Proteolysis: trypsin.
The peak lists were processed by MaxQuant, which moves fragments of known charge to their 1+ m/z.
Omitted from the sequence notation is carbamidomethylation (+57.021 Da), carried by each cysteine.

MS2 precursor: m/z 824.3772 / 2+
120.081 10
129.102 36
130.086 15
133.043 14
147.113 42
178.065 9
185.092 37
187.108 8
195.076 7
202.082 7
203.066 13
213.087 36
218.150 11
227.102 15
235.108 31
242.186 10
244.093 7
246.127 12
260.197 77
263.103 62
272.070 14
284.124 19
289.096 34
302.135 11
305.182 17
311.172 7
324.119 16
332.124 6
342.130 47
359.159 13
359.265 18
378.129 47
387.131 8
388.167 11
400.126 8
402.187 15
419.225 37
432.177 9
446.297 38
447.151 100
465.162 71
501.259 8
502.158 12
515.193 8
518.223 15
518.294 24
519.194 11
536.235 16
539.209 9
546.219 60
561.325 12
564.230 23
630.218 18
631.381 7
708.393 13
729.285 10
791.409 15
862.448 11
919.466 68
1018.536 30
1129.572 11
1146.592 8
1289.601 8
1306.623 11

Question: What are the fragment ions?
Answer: {"147.113": "y1+ +K", "218.150": "y2+ +A", "305.182": "y3+ +S", "419.225": "y4+ +N", "518.294": "y5+ +V", "631.381": "y6+ +I", "791.409": "y7+ +C", "862.448": "y8+ +A", "919.466": "y9+ +G", "1018.536": "y10+ +V", "1146.592": "y11+ +Q", "1306.623": "y12+ +C", "213.087": "b2+ +DP", "342.130": "b3+ +E", "502.158": "b4+ +C", "630.218": "b5+ +Q", "729.285": "b6+ +V", "129.102": "y1-H2O+", "130.086": "y1-NH3+", "1129.572": "y11-NH3+", "1289.601": "y12-NH3+", "195.076": "b2-H2O+", "324.119": "b3-H2O+", "185.092": "a2+", "289.096": "int(GAC)", "387.131": "int(PEC)", "388.167": "int(CQV)", "515.193": "int(PECQ)", "133.043": "imm C(cam)"}

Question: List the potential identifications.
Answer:
1. DPECQVGACIVNSAK (prob. 99%)

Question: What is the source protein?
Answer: Probable deoxycytidylate deaminase (LOC118271271, A0A9R0D7C0, Spodoptera frugiperda), residues 47 to 61; the same sequence is also encoded elsewhere (other genes: 1).

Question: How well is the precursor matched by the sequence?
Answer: Error in ppm: +0.4 (calculated m/z 824.3769).

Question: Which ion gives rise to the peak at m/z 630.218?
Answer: What appears at m/z 630.218 is b5+, namely the first 5 residues (DPECQ), charge 1+.

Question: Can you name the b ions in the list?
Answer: b2, b3, b4, b5 and b6.